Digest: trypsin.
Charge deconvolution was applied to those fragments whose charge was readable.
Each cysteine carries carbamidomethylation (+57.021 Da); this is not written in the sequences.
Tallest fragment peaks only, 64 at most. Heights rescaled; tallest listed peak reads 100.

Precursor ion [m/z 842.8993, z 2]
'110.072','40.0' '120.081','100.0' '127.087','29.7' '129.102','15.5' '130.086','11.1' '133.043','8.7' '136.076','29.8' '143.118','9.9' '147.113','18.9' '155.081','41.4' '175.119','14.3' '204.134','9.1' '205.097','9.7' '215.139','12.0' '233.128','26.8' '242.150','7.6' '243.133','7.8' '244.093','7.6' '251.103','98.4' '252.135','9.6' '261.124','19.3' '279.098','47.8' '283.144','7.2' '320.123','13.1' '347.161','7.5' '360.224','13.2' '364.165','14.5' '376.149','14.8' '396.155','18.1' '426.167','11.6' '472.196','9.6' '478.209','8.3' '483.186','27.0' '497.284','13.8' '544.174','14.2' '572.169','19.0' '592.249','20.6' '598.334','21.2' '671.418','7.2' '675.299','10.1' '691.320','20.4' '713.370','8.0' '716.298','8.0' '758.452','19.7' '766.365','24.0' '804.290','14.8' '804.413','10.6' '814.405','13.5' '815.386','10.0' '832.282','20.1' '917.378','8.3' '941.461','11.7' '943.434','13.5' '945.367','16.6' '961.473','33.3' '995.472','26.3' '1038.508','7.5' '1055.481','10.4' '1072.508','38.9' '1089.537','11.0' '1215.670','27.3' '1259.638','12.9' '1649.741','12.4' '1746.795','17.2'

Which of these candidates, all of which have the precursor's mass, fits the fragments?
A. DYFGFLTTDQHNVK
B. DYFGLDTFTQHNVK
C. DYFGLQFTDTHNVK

The answer is DYFGLQFTDTHNVK, option C.

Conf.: 99%
Assignments: imm(H) at 110.07; imm(F) at 120.08; y1-H2O at 129.10; y1-NH3 at 130.09; imm(Y) at 136.08; y1 at 147.11; internal FG at 205.10; internal LQ at 242.15; a2 at 251.10; b2 at 279.10; y3 at 360.22; b3 at 426.17; b4 at 483.19; y4 at 497.28; y5 at 598.33; y7 at 814.41; y8 at 961.47; y9-NH3 at 1072.51; y9 at 1089.54; y11 at 1259.64